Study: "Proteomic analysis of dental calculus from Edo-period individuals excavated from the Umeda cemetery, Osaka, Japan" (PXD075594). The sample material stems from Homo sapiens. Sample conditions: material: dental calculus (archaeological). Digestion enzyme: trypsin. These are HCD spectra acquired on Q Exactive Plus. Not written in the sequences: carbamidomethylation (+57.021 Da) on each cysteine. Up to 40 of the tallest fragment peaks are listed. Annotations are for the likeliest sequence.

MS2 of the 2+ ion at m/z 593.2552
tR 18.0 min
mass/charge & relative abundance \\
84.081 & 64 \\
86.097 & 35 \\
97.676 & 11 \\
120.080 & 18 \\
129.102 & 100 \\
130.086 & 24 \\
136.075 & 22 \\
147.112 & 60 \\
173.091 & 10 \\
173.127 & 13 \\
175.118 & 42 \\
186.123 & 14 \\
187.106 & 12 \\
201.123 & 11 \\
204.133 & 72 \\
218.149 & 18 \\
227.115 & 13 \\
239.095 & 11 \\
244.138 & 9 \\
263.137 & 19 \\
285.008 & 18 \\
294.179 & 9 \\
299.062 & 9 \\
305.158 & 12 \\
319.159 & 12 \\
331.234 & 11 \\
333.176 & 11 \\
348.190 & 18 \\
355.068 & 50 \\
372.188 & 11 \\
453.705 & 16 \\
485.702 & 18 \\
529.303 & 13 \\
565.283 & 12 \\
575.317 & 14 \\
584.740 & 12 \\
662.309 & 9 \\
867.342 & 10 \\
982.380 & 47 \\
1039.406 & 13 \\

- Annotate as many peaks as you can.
  - K-NH3 immonium, 84.081
- y1-H2O, 129.102
- y1-NH3, 130.086
- Y immonium, 136.075
- y1, 147.112
- y2-H2O, 186.123
- y2-NH3, 187.106
- y2, 204.133
- b2-NH3, 227.115
- b2, 244.138
- y3, 319.159
- precursor-NH3++, 584.740
- b6, 867.342
- b7, 982.380
- b8, 1039.406

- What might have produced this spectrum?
  SRYWCNDGK
Assignment confidence: 90%

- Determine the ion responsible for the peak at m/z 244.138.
  The ion b2 accounts for m/z 244.138: the first 2 residues (SR), charge 1+.

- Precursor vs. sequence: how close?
  Calculation gives m/z 593.2589, hence an error of -6.3 ppm.